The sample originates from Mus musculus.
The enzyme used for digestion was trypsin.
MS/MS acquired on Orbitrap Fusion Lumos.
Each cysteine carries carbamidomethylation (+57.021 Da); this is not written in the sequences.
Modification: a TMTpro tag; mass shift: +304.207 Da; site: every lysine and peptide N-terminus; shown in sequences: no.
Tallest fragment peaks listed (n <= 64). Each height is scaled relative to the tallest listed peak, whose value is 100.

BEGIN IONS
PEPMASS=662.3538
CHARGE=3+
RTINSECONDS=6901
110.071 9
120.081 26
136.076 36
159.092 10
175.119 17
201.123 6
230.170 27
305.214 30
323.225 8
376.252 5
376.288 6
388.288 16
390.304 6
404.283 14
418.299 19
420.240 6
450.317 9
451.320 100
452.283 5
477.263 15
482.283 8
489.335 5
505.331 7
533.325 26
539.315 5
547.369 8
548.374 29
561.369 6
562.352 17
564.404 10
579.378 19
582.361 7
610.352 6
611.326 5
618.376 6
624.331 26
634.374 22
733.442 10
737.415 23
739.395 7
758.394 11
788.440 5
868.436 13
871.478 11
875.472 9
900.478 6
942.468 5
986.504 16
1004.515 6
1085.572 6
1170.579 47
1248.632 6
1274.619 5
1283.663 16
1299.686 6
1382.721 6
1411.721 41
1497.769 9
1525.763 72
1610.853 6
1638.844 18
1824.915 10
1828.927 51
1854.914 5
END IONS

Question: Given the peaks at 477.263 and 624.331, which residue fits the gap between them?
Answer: The separation is 147.068, consistent with phenylalanine (F) at residue mass 147.068.

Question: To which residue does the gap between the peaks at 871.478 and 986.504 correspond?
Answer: Difference 115.026, in line with aspartate (D) (residue mass 115.027).

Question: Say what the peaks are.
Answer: immonium Y at 136.076 | whole tag at 305.214 | immonium F at 120.081 | b3 at 624.331 | b4 at 737.415 | y1 at 175.119 | y8 at 986.504 | b2 at 477.263 | y6 at 758.394 | y7 at 871.478 | immonium H at 110.071 | y4 at 482.283 | y9 at 1085.572 | b5 at 900.478 | y10 at 1248.632 | y5 at 611.326

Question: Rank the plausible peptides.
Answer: {"GN[Deamidated]FIYVDIFEGHLR": "probable"}

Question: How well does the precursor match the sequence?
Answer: We calculate m/z 662.3532, so the error is +0.8 ppm.